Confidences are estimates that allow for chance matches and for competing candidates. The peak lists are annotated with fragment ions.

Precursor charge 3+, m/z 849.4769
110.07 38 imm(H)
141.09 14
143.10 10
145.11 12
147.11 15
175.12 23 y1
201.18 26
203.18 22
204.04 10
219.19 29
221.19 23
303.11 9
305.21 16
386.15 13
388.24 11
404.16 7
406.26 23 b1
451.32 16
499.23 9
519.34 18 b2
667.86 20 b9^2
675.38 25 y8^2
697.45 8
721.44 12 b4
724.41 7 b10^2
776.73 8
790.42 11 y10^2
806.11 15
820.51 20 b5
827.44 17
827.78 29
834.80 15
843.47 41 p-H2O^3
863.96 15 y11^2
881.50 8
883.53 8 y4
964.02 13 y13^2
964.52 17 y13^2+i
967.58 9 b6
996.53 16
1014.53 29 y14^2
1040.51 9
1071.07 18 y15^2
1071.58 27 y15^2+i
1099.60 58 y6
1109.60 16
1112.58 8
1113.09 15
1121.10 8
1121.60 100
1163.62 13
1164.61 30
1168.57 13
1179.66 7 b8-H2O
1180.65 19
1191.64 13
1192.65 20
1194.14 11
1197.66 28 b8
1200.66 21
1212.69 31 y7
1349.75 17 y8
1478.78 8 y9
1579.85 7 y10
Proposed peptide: (+304.21)-TLTTVFTEHLSEEFK(+304.21)R
Confidence: 99%
PTMs: an iTRAQ 8-plex tag on the N-terminus and an iTRAQ 8-plex tag on K15
Molecular formula: C101[13C]14H184N28[15N]2O34
Mass error: +3.4 ppm
Backbone bonds with an ion: 12 of 15
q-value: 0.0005
Protein: 60S ribosomal protein L3 (PHATR_13361, B5Y405)
Location: 100-115
Species: Phaeodactylum tricornutum
Order taken from the database: S11-E12, E13-K15

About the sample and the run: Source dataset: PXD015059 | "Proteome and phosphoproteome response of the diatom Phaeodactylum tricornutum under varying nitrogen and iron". Sample species: Phaeodactylum tricornutum. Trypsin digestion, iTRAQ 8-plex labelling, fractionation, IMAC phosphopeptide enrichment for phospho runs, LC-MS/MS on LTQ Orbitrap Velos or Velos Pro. Sample details: material: cells. Cleavage enzyme: trypsin. Instrument = LTQ Orbitrap Velos.